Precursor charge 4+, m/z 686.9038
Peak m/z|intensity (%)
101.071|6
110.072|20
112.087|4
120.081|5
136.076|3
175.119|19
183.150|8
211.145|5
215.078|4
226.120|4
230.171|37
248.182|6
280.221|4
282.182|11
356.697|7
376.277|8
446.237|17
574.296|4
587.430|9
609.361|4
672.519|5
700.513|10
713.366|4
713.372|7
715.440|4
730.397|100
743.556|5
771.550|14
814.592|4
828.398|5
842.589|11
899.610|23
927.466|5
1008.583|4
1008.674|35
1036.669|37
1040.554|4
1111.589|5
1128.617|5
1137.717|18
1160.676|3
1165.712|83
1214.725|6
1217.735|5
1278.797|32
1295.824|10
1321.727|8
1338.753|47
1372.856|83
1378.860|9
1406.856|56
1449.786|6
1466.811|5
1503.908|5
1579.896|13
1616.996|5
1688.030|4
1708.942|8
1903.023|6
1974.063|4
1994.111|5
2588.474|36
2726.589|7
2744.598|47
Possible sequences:
* [TMT6plex]-K[TMT6plex]LAAGHELQPLAIVDQRPSSR, high, 99%
Mods: a TMT 6/10/11-plex tag on the N-terminus and a TMT 6/10/11-plex tag on K1
Error: -0.1 ppm
Bond coverage: 15 of 20
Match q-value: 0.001
Protein match: Gap junction alpha-1 protein (GJA1, P17302)
Organism: Homo sapiens
Measured neutral mass: 2743.586 Da
Order taken from the database: I13-D15, Q16-R17, P18-S20
Matched peaks: 101.071: immonium Q; 110.072: immonium H; 112.087: immonium R-NH3; 175.119: y1; 183.150: int. PL-CO; 211.145: int. PL; 226.120: int. QP; 230.171: tag ion; 282.182: int. PLA; 356.697: y6-H2O²⁺; 446.237: y4; 587.430: b1; 609.361: int. PLAIVD; 672.519: a2; 700.513: b2; 713.372: y6-NH3; 730.397: y6; 743.556: a3; 771.550: b3; 814.592: a4; 828.398: y7-NH3; 842.589: b4; 899.610: b5; 927.466: y8-NH3; 1008.674: a6; 1036.669: b6; 1040.554: y9-NH3; 1111.589: y10-NH3; 1128.617: y10; 1137.717: a7; 1165.712: b7; 1278.797: b8; 1321.727: y12-NH3; 1338.753: y12; 1378.860: a9; 1406.856: b9; 1449.786: y13-NH3; 1466.811: y13; 1503.908: b10; 1579.896: y14; 1616.996: b11; 1688.030: b12; 1708.942: y15; 1903.023: y17; 1974.063: y18; 2744.598: parent

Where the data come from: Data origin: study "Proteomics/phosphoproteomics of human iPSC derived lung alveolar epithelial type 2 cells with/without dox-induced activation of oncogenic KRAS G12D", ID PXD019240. Species sampled: Homo sapiens. The sample: strain: iPSC line with NKX2-1 GFP and SFTPC tdTomato reporters; material: iPSC-derived alveolar epithelial type 2 cells; genotype: doxycycline-inducible KRAS G12D in AAVS1; extract: whole proteome; tmt mix: doxycycline vs vehicle. Digestion of the proteins employed trypsin. Recorded on Q Exactive HF-X. Where isotope peaks gave a fragment's charge, it was converted to its singly charged m/z.